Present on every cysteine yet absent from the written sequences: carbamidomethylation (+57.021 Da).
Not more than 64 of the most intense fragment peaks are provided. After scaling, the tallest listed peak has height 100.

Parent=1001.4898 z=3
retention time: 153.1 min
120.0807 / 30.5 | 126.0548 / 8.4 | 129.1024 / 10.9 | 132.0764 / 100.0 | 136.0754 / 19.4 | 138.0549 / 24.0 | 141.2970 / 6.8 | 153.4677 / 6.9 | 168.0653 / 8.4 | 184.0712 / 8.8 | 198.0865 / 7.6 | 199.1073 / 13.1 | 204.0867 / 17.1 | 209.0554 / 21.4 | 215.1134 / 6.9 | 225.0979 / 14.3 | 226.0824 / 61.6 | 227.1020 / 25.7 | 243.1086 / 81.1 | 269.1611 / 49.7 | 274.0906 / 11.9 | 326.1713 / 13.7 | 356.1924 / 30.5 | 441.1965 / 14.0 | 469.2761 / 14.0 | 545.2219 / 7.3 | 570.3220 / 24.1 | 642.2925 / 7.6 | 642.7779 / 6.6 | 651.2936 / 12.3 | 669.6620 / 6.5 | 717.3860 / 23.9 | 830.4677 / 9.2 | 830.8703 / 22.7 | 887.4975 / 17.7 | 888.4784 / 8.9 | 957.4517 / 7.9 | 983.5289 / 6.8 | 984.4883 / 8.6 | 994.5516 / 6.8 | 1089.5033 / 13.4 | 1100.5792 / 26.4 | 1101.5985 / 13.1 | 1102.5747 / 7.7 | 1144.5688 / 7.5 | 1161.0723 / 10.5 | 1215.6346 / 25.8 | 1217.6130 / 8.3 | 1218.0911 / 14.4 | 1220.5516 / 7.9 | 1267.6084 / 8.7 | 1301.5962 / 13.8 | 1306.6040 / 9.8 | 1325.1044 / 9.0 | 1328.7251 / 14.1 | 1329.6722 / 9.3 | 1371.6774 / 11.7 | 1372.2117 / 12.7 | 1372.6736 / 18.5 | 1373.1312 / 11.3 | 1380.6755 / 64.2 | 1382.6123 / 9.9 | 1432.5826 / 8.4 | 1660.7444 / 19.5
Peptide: NQPEVDMSDRGISNMLDVNGLFTLSHI (prob. 90%)
PTMs: none
Mass error: +6.7 ppm
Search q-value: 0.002
Protein's organism: Homo sapiens
Measured neutral mass: 3001.448 Da
Residues whose order the peaks leave open: N1-Q2, P3-V5, D6-M15, D17-N19, H26-I27
Annotation:
imm. F: 120.0807
int PE-CO: 199.1073
a2: 215.1134
b2-H2O: 225.0979
b2-NH3: 226.0824
int PE: 227.1020
b2: 243.1086
y2: 269.1611
int PEV: 326.1713
y3: 356.1924
int PEVD: 441.1965
y4: 469.2761
y5: 570.3220
y6: 717.3860
y7: 830.4677
y8: 887.4975
y9-H2O: 983.5289
y11: 1215.6346
y22 2+: 1218.0911
b23 2+: 1267.6084
y12: 1328.7251
y25-H2O 2+: 1371.6774
y25 2+: 1380.6755

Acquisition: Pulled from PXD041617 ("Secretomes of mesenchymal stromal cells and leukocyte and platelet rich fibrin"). Species of origin: Homo sapiens. Recorded for this sample: material: L-PRF conditioned medium; extract: conditioned medium, 3 kDa ultrafiltration. The digest was prepared with trypsin. Fragmentation by HCD; spectra measured on LTQ Orbitrap Elite.